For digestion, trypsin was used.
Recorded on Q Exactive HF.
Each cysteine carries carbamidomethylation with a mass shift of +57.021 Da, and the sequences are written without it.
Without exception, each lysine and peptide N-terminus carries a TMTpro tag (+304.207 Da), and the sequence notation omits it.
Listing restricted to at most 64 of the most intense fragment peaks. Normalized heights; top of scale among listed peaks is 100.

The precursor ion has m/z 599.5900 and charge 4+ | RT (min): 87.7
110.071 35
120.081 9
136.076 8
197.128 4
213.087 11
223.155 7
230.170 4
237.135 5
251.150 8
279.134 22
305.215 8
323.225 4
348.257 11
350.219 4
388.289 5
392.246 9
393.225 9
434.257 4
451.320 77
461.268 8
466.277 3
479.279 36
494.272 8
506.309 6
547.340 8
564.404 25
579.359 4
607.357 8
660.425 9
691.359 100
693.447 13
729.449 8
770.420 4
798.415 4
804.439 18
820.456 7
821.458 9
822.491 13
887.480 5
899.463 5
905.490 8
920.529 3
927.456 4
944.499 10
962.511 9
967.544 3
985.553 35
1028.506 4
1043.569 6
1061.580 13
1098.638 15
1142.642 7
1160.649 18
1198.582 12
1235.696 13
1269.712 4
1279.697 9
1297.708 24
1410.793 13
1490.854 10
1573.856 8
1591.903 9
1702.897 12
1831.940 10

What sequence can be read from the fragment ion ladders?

A neutral mass of 2394.331 Da follows from the precursor at m/z 599.5900 with charge 4+.

Take water plus a proton (19.018) as the start and read the y series from the C-terminus:
y1 451.320: +432.302 = K(+304.21)
y2 564.404: +113.084 = L/I
y3 693.447: +129.043 = E
y4 822.491: +129.044 = E
y5 985.553: +163.062 = Y
y6 1098.638: +113.085 = L/I
y7 1235.696: +137.058 = H
y? 1490.854: +255.158 = a gap that could be R + V
y? 1591.903: +101.049 = T
From the last y ion to the intact peptide (MH+): 803.44 = an unassigned stretch

Beginning at a proton (1.007), read the b ions from the N-terminus:
b1 392.246: +391.239 = S with the terminal +304.21
b2 479.279: +87.033 = S
b4 691.359: +212.080 = a gap that could be D + P
b5 804.439: +113.080 = L/I
b6 905.490: +101.051 = T
b7 962.511: +57.021 = G
b8 1061.580: +99.069 = V
b9 1160.649: +99.069 = V
b10 1297.708: +137.059 = H
b11 1410.793: +113.085 = L/I
b12 1573.856: +163.063 = Y
b13 1702.897: +129.041 = E
b14 1831.940: +129.043 = E
MH+ - H2O - last b ion: 545.39 = a gap that could be K(+304.21) + L/I

Reading, N- to C-terminus: SS<212.080>LTGVVHLYEELK (unresolved stretches are given as masses). Leu and Ile weigh the same, so both are written L.

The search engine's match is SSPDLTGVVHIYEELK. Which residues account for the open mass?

212.080: PD, 212.080 by calculation
Peptide mass: 2394.329 Da (calculated).

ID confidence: 99%
Marked peaks: imm. H 110.071 | imm. Y 136.076 | int. PD 213.087 | int. HI-CO 223.155 | int. VH 237.135 | int. HI 251.150 | cleaved tag 305.215 | int. VHI 350.219 | b1 392.246 | int. GVVH 393.225 | y1 451.320 | b2-H2O 461.268 | b2 479.279 | y2 564.404 | b4 691.359 | y3 693.447 | b5 804.439 | y4 822.491 | b6-H2O 887.480 | b6 905.490 | b7-H2O 944.499 | b7 962.511 | y5-H2O 967.544 | y5 985.553 | b8-H2O 1043.569 | b8 1061.580 | y6 1098.638 | b9-H2O 1142.642 | b9 1160.649 | y7 1235.696 | a10 1269.712 | b10-H2O 1279.697 | b10 1297.708 | b11 1410.793 | y10 1490.854 | b12 1573.856 | y11 1591.903 | b13 1702.897 | b14 1831.940